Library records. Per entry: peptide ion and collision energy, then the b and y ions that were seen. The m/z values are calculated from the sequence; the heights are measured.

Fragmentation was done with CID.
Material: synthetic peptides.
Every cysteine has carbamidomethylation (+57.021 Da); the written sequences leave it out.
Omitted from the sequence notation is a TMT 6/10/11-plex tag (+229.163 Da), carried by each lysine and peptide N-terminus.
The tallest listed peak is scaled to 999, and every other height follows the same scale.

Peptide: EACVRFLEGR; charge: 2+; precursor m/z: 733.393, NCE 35
232.140 320 y2
359.213 151 b1
361.183 19 y3
423.229 38 b5++
430.250 38 b2
438.756 19 y7++
474.267 38 y4
518.771 38 y8++
553.305 57 b7++
554.290 942 y9++
590.281 75 b3
617.826 245 b8++
621.336 170 y5
646.337 189 b9++
689.349 94 b4
777.437 19 y6
845.450 94 b5
876.505 75 y7
1036.536 19 y8
1105.603 57 b7
1107.573 151 y9
1234.645 999 b8
1291.667 151 b9

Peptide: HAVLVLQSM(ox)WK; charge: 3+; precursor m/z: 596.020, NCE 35
325.713 254 b4++
355.199 102 y3++
367.229 51 b1
375.247 626 b5++
376.276 813 y1
398.715 237 y4++
431.789 322 b6++
438.266 17 b2
462.744 237 y5++
495.819 694 b7++
519.286 339 y6++
537.335 152 b3
539.335 542 b8++
562.355 999 y2
568.820 271 y7++
612.852 508 b9++
625.362 51 y8++
650.419 220 b4
674.897 51 y9++
705.892 999 b10++
709.390 372 y3
710.415 135 y10++
749.487 677 b5
796.422 559 y4
862.571 322 b6
924.481 169 y5
990.630 203 b7
1037.565 68 y6
1077.662 34 b8

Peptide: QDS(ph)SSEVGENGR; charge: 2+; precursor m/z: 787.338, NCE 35
232.140 10 y2
316.162 20 y6++
346.183 260 y3
358.229 170 b1
424.199 40 y8++
467.715 60 y9++
473.256 999 b2
475.226 140 y4
532.247 599 y5
551.214 60 y10++
608.728 160 y11++
631.316 549 y6
640.254 200 b3
727.286 310 b4
760.358 390 y7
814.318 40 b5
847.390 220 y8
934.422 789 y9
943.361 130 b6
1042.429 270 b7
1099.451 30 b8
1101.421 450 y10
1216.448 50 y11
1228.493 100 b9
1342.536 30 b10
1399.558 140 b11

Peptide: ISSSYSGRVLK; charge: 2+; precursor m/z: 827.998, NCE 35
343.254 410 b1
376.276 929 y1
401.279 80 y5++
430.286 130 b2
444.795 100 y6++
489.360 340 y2
517.318 310 b3
526.327 20 y7++
534.288 170 b8++
569.843 140 y8++
583.822 290 b9++
588.428 290 y3
604.350 320 b4
613.359 190 y9++
640.364 440 b10++
656.875 140 y10++
744.529 170 y4
767.414 719 b5
801.551 969 y5
888.583 160 y6
911.467 50 b7
1051.646 250 y7
1067.568 270 b8
1138.678 220 y8
1166.637 110 b9
1225.710 200 y9
1279.721 500 b10
1312.742 999 y10